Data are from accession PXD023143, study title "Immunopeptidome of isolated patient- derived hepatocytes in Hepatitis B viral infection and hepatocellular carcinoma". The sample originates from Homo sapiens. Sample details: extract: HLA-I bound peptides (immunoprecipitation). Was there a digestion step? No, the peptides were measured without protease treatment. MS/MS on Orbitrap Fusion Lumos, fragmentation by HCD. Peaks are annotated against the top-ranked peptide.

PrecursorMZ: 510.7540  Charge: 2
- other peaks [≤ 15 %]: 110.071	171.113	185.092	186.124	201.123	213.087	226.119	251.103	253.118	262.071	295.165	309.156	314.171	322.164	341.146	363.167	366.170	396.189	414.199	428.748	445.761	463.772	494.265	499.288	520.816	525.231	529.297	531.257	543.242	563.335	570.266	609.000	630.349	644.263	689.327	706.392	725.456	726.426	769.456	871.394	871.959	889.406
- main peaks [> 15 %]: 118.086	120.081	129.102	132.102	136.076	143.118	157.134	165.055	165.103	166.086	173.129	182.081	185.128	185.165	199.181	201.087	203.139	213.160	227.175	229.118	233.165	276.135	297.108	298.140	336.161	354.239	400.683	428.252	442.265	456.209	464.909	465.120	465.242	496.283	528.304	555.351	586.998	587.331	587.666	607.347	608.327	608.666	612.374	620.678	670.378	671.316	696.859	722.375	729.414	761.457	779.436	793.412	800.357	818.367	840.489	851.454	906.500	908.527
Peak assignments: [(132.10, "y1+ +L"), (203.14, "y2+ +A"), (276.14, "b2+ +FQ"), (363.17, "b3+ +S"), (531.26, "b5+ +PA"), (689.33, "b7+ +GT"), (818.37, "b8+ +E"), (889.41, "b9+ +A"), (185.13, "y2-H2O+"), (314.17, "y3-H2O+"), (570.27, "b6-H2O+"), (671.32, "b7-H2O+"), (800.36, "b8-H2O+"), (871.39, "b9-H2O+"), (120.08, "Imm-F")]
First choice: FQSPAGTEAL
Probability correct: 99%
Formula: C45H69N11O16 | Share of listed intensity explained: 18% | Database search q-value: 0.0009 | Source protein: Alpha-1B-glycoprotein (A1BG, P04217) | Residues: 349-358 | Observed mass: 1019.493 Da
Probable co-eluting peptide: AVKEALLDY [z=2] - b2+ 171.11, y1+ 182.08, y2+ 297.11, b4+ 428.25, b5+ 499.29, b6+ 612.37, b7+ 725.46, b8+ 840.49, y7+ 851.45